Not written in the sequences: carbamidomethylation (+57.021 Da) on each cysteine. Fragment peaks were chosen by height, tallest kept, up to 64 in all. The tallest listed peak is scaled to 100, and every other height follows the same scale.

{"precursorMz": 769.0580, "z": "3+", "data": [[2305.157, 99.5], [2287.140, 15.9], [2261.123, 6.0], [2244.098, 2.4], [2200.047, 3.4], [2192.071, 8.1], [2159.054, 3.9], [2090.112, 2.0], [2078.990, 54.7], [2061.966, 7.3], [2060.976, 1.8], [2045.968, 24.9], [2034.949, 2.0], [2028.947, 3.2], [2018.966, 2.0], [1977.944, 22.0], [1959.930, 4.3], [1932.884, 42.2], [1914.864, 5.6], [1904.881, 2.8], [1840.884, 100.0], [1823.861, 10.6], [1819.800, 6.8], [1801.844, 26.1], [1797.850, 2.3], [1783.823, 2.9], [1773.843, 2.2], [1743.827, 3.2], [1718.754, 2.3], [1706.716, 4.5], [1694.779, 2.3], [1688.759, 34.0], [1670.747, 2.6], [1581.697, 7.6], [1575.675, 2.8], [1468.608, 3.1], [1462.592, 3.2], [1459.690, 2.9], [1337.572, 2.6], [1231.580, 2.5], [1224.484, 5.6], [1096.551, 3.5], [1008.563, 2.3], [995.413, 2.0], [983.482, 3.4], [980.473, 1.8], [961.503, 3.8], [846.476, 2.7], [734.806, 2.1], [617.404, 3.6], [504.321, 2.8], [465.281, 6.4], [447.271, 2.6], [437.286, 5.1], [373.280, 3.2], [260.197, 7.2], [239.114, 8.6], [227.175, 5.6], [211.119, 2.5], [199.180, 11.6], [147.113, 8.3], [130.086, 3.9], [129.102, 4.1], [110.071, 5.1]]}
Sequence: IITHPNFNGNTLDNDIMLIK plus a sodium ion in place of a proton (+21.982 Da), site not determined - strong
Organism: Sus scrofa
Ions assigned:
  1840.884 y(16)
  2305.157 p
  2078.990 y(18)
  1932.884 b(17)
  1688.759 b(15)
  1801.844 b(16)
  2045.968 b(18)
  1977.944 y(17)
  199.180 a(2)
  1823.861 y(16)-NH3
  239.114 int. TH
  147.113 y(1)
  2192.071 y(19)
  2061.966 y(18)-NH3
  260.197 y(2)
  465.281 b(4)
  1914.864 b(17)-H2O
  227.175 b(2)
  110.071 imm(H)
  437.286 a(4)
  1959.930 y(17)-H2O
  129.102 y(1)-H2O
  130.086 y(1)-NH3
  2159.054 b(19)
  617.404 y(5)
  983.482 y(8)
  373.280 y(3)
  1743.827 y(15)
  2028.947 b(18)-NH3
  1459.690 b(13)
  1783.823 b(16)-H2O
  1904.881 a(17)
  504.321 y(4)
  846.476 y(7)
  1670.747 b(15)-H2O
  447.271 b(4)-H2O
  211.119 int. TH-CO
  1773.843 a(16)
  2060.976 y(18)-H2O
  980.473 y(17)-H2O++

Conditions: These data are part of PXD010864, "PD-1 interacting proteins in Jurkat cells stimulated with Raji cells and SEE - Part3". Taxonomy: Homo sapiens. Conditions of this sample: strain: Jurkat T cells with Raji B cells; material: cell lysate; extract: Strep-Tactin affinity purification of PD-1 complexes. The proteins had been digested by trypsin. Instrument: Orbitrap Fusion Lumos. Fragment m/z values are singly charged equivalents where a charge could be assigned, and as recorded otherwise.